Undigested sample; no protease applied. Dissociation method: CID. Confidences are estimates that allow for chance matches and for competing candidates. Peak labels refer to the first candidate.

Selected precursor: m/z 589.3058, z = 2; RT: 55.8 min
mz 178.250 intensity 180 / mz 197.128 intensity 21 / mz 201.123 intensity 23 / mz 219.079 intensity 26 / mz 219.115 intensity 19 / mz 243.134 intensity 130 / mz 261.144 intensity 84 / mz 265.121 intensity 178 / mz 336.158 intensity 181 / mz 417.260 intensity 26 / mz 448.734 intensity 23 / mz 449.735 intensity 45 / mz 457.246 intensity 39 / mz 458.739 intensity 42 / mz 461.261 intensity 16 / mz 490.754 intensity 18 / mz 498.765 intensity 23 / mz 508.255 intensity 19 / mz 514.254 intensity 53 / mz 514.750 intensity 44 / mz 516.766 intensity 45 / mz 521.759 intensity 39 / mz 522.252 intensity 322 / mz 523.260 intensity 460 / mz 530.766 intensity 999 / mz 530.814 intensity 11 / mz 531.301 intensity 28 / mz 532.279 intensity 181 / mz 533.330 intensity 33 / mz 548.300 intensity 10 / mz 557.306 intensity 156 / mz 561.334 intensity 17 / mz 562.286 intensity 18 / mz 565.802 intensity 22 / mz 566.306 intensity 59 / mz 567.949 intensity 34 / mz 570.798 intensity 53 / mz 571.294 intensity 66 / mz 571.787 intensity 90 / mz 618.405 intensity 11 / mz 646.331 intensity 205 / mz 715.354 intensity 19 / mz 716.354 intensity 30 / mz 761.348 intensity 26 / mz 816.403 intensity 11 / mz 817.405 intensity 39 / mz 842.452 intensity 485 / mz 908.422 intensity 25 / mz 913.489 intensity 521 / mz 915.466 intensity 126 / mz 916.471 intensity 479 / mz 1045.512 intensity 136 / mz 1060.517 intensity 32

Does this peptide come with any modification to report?
Yes. Mods: oxidation on M9.

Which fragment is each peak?
265.121: y2 | 336.158: y3 | 532.279: y5 | 761.348: y7 | 908.422: y8 | 417.260: b3 | 531.301: b4 | 646.331: b5 | 842.452: b7 | 913.489: b8 | 457.246: b8++ | 1060.517: b9 | 530.766: b9++ | 201.123: y2-CH4SO | 448.734: b8-NH3++ | 521.759: b9-H2O++ | 522.252: b9-NH3++ | 557.306: precursor-CH4SO++ | 197.128: internal PV | 219.079: internal AM[+15.9949]

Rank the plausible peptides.
* RLFNDPVAM[+15.9949]V: firm

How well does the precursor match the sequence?
The computed m/z is 589.3053; the error is therefore +0.8 ppm.

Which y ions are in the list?
y2, y3, y5, y7 and y8.

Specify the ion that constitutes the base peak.
mz=530.766; ion=b9++; description=the first 9 residues (RLFNDPVAM), charge 2+

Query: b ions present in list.
b3, b4, b5, b7, b8 and b9.